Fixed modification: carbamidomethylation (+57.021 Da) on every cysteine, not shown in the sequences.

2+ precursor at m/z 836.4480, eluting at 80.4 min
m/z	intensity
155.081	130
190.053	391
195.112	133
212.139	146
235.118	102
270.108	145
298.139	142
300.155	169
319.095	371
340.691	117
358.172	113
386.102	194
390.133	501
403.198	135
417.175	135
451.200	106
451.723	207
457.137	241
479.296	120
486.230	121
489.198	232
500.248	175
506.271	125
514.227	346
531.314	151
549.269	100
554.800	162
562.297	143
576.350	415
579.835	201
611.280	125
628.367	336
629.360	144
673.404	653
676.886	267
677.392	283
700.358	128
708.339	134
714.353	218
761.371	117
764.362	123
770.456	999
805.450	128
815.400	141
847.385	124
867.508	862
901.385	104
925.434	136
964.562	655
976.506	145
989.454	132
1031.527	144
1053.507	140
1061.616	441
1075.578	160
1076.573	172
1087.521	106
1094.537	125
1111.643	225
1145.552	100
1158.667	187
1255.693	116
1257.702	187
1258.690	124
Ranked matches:
1. FN[Deamidated]GPPPPPPPPPPHLL (confident)
Mods: deamidation on N2 | Formula: C83H118N18O19 | Precursor error: -0.4 ppm | Explained intensity: 50% | From protein: Survival motor neuron protein (SMN1, Q16637) | Organism: Homo sapiens | Observed mass: 1670.881 Da | Stretches of unproven order: F1-G3, P13-H14
Peak identities: 155.081 (int(GP)); 195.112 (int(PP)); 235.118 (int(PH)); 270.108 (int(N[Deamidated]GP)); 417.175 (b(4)); 479.296 (y(4)); 514.227 (b(5)); 531.314 (y(10) 2+); 576.350 (y(5)); 579.835 (y(11) 2+); 611.280 (b(6)); 628.367 (y(12) 2+); 673.404 (y(6)); 676.886 (y(13) 2+); 677.392 (y(13) 2+ iso1); 708.339 (b(7)); 714.353 (b(14) 2+); 770.456 (y(7)); 867.508 (y(8)); 964.562 (y(9)); 1061.616 (y(10)); 1158.667 (y(11))

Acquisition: The sample is from Homo sapiens. These are HCD spectra.